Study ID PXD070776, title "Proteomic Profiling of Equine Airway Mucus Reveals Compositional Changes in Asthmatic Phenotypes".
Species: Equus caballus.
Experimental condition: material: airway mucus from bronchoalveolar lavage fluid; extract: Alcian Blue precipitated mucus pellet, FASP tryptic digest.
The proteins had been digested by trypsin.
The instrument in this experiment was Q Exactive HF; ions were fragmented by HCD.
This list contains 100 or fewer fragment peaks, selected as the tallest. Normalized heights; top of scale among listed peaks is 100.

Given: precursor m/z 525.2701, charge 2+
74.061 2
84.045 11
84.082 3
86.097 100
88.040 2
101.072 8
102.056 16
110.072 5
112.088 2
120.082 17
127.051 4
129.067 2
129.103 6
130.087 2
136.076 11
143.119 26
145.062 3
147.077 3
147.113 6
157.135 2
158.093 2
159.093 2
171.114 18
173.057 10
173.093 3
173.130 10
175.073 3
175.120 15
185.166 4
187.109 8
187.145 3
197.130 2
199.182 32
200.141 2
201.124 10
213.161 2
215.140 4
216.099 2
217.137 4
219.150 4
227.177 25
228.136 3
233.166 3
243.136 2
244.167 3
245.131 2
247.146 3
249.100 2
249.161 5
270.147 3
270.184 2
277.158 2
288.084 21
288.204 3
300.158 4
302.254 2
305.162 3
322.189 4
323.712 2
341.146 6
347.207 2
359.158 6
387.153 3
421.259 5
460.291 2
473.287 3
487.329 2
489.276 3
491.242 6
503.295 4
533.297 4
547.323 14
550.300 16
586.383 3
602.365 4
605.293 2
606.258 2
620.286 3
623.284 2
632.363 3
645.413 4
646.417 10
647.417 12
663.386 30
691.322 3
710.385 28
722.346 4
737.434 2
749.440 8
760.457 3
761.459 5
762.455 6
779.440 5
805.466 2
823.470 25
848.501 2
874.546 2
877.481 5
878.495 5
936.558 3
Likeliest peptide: GDDVIEVFR
Reliability: 0.99
Mods: none
Molecular formula: C46H72N12O16
Theoretical neutral mass: 1048.5189 Da
Precursor error: +6.4 ppm
Bond coverage: 7 of 8
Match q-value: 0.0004
From protein: Bis(monoacylglycero)phosphate synthase CLN5 (CLN5, A0A9L0R4T8)
Taxon: Equus caballus
Measured neutral mass: 1048.526 Da
Annotated peaks: {"immonium E-H2O": 84.05, "immonium L/I": 86.10, "immonium D": 88.04, "immonium E": 102.06, "immonium R-NH3": 112.09, "immonium F": 120.08, "a2": 145.06, "y1-NH3": 158.09, "b2": 173.06, "y1": 175.12, "b3": 288.08, "y2-NH3": 305.16, "y2": 322.19, "a4": 359.16, "b4": 387.15, "y3": 421.26, "internal IEVF": 489.28, "y4": 550.30, "y5": 663.39, "y6": 762.46, "y7": 877.48}